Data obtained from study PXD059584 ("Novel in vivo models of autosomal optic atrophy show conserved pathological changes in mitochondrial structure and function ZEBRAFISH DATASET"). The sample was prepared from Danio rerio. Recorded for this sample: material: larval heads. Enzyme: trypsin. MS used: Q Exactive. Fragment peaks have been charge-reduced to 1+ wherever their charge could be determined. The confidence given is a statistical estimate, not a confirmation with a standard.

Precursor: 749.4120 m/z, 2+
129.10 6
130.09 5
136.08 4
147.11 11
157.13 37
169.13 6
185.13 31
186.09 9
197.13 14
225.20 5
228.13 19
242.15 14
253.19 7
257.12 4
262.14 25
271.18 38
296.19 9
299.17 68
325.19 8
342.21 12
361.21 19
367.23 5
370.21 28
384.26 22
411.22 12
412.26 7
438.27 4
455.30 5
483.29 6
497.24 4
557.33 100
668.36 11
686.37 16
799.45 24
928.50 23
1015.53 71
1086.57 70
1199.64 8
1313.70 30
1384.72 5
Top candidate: IAGGLASELEPVVDK
Probability: 99%
Mods: none | Chemical formula: C66H112N16O23 | Backbone bonds with an ion: 13 of 14 | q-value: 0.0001 | Order not shown by the fragments: P11-V12
Identified fragments: y1-18 129.10; y1-17 130.09; y1 147.11; a2 157.13; int PV-28 169.13; b2 185.13; int AGG 186.09; int PV 197.13; int GGL 228.13; b3 242.15; y2 262.14; a4 271.18; int PVV 296.19; b4 299.17; y3 361.21; int PVVD 411.22; a6 455.30; b6 483.29; y5 557.33; y6-18 668.36; y6 686.37; y7 799.45; y8 928.50; y9 1015.53; y10 1086.57; y11 1199.64; y13 1313.70; y14 1384.72